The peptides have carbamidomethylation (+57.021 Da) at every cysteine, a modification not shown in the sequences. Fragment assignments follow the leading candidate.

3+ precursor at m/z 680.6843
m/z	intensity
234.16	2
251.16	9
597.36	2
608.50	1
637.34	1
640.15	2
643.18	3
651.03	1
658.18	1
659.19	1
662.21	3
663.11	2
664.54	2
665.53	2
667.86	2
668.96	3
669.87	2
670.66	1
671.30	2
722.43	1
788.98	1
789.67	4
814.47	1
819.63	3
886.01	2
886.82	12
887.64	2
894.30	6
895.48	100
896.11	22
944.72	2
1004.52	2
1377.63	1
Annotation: 1004.52 [y9], 789.67 [y14^2], 895.48 [y16^2], 643.18 [y17^3], 251.16 [b2], 944.72 [b17^2], 234.16 [b2-NH3], 886.82 [y16-H2O^2 or y16-NH3^2]
Proposed peptide: LHPDK(+6.02)NPNNPNAHGDFLK(+6.02)
How sure: 99%
Mods: a heavy SILAC label on K5 and a heavy SILAC label on K18
Formula: C77[13C]12H134N28O27
Bond coverage: 5 of 17
Protein match: DnaJ homolog subfamily C member 10 (Dnajc10, Q9DC23)
Position in protein: 62-79
Taxon: Mus musculus
Precursor neutral mass: 2039.031 Da

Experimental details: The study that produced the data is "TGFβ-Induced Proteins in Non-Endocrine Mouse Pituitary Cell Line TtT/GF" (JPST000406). The material is from Mus musculus. Experimental condition: strain: TtT/GF; material: cultured cells; silac mix: vehicle (light) and TGFβ (heavy); fraction: fraction 16. For digestion, trypsin was used. Recorded on LTQ Orbitrap. Low-resolution MS/MS; allow 0.5 m/z on fragment masses.